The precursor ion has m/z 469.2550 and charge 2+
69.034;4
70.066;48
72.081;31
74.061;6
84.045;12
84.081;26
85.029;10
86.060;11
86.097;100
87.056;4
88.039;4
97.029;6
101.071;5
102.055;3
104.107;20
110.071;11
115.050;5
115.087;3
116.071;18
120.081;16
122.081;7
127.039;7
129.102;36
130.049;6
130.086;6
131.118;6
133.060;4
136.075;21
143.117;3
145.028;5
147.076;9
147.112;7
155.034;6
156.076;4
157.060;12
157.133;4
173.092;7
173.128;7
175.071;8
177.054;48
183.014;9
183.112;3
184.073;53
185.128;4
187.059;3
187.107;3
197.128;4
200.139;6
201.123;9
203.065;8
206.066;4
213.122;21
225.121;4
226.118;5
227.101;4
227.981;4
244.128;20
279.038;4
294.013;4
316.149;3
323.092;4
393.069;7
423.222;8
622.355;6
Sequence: unknown
Neutral mass: 936.495 Da

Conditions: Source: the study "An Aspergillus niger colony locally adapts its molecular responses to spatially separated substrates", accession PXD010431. Biological source: Aspergillus niger. The sample: extract: tryptic peptides. enzyme=trypsin. For these measurements the instrument was Q Exactive.